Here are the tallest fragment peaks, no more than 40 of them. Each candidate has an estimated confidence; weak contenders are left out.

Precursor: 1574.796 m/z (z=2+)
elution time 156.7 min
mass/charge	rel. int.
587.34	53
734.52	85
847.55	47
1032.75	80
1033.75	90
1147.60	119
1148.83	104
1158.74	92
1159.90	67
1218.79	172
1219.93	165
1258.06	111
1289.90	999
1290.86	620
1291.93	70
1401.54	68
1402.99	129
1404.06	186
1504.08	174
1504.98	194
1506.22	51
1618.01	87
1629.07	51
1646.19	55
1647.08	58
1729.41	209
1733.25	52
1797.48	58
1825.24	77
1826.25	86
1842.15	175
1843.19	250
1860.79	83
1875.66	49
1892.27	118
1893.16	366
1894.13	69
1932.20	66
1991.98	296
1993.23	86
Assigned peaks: y6 (587.34), y7 (734.52), y8 (847.55), y10 (1032.75), y11 (1147.60), y12 (1218.79), y13 (1289.90), y14 (1402.99), y15 (1504.08), y18 (1892.27), b12 (1158.74), b13 (1258.06), b16 (1646.19), b16-NH3 (1629.07), b18-H2O (1842.15), b18-NH3 (1843.19), a15 (1504.98), a16 (1618.01), b12 iso1 (1159.90), y12 iso1 (1219.93), y13 iso1 (1290.86), b16 iso1 (1647.08)
What it could be:
- (+57.02)-GYAVGGGNVLNVVC(+57.02)DLTIAADNAIFGQTGPK: 25%

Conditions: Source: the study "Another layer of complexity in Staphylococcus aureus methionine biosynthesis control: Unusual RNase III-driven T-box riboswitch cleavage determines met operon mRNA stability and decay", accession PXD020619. Organism: Staphylococcus aureus subsp. aureus str. Newman. Experimental condition: strain: Newman; material: cells; medium: chemically defined medium without methionine; treatment: methionine addition after methionine deprivation; dose: 10 mM methionine; time: 60 min after methionine addition; method: Orbitrap Elite, label-free. The protease here was trypsin. The technique used to fragment the peptides was CID. Fragment m/z values are accurate only to about 0.5.